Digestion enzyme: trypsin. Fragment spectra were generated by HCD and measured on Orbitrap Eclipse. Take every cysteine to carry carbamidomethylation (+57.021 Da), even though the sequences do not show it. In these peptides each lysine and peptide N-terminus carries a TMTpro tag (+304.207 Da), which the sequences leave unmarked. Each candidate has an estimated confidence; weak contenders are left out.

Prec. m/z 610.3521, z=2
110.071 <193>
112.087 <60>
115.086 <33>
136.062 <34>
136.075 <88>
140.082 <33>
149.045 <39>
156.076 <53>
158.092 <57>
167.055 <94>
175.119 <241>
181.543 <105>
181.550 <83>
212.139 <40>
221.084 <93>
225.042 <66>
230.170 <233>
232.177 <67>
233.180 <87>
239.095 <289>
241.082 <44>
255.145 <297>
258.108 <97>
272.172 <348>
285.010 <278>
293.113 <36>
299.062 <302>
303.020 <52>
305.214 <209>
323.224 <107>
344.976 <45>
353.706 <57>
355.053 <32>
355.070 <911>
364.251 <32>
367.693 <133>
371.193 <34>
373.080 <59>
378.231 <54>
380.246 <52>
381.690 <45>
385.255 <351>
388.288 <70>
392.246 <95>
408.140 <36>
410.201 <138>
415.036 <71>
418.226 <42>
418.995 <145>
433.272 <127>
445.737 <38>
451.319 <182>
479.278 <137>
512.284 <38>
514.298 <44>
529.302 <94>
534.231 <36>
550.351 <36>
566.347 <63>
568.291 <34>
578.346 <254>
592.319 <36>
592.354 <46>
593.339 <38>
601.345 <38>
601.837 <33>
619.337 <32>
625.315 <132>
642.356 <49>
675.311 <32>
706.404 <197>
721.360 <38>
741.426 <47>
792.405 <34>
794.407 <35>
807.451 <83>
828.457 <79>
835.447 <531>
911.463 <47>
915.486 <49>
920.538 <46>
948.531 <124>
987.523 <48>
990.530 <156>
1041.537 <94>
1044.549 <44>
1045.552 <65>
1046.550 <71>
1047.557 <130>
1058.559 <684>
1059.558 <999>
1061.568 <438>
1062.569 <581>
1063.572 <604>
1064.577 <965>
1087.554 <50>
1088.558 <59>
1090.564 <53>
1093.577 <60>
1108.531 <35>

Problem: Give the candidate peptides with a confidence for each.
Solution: {"SSVQEIPR": "high, 99%"}

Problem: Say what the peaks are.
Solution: 112.09 (immonium R-NH3), 158.09 (y1-NH3), 175.12 (y1), 255.15 (y2-NH3), 272.17 (y2), 305.21 (tag ion), 364.25 (a1), 371.19 (internal QEI), 385.26 (y3), 392.25 (b1), 479.28 (b2), 514.30 (y4), 550.35 (a3), 578.35 (b3), 601.35 (precursor-H2O^2), 601.84 (precursor-NH3^2), 642.36 (y5), 706.40 (b4), 741.43 (y6), 807.45 (a5), 828.46 (y7), 835.45 (b5), 920.54 (a6), 948.53 (b6)

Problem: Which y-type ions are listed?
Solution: y1, y2, y3, y4, y5, y6 and y7.

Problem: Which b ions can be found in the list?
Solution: b1, b2, b3, b4, b5 and b6.

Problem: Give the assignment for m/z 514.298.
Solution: You are looking at y4 at m/z 514.298, which corresponds to the last 4 residues (EIPR), charge 1+.